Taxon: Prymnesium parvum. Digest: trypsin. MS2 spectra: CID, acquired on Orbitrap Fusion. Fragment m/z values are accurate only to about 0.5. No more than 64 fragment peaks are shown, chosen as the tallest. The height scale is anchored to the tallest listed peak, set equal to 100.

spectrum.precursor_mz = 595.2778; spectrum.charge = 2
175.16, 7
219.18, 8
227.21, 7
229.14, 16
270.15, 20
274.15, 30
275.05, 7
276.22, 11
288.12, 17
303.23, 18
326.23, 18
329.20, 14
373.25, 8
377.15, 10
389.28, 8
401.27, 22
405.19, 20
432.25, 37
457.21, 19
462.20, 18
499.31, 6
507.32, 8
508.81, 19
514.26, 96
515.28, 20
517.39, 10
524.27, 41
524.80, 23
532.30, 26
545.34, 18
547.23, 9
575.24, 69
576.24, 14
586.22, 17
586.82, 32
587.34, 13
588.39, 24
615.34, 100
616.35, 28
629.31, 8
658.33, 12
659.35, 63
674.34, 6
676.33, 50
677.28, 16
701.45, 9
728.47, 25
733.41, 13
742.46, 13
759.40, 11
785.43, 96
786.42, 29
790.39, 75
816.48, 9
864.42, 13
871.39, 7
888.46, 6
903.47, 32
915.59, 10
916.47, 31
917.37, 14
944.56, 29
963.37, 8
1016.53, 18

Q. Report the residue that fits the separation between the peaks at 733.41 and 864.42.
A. The interval measures 131.01 and matches methionine (M), residue mass 131.04.

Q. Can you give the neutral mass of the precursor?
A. Take the m/z, subtract 1.00728, multiply what remains by 2, and you get 1188.541 Da.

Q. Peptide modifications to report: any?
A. No, nothing to report.

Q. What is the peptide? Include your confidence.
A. AAMMGITGMVAH (confidence 0.99)

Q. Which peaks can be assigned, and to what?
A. {"227.21": "y2", "326.23": "y3", "457.21": "y4", "514.26": "y5", "615.34": "y6", "728.47": "y7", "785.43": "y8", "916.47": "y9", "524.27": "y10(2+)", "274.15": "b3", "405.19": "b4", "462.20": "b5", "575.24": "b6", "676.33": "b7", "733.41": "b8", "864.42": "b9", "963.37": "b10", "658.33": "b7-18", "1016.53": "b11-18", "377.15": "a4", "586.22": "parent-18(2+)", "515.28": "y5 iso1", "576.24": "b6 iso1", "616.35": "y6 iso1", "677.28": "b7 iso1", "786.42": "y8 iso1", "917.37": "y9 iso1"}

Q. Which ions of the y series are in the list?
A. y2, y3, y4, y5, y6, y7, y8, y9 and y10.

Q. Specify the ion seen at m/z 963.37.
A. m/z 963.37: b10, the first 10 residues (AAMMGITGMV), charge 1+.

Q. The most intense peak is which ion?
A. The peak at m/z 615.34 belongs to y6, i.e. the last 6 residues (TGMVAH), charge 1+.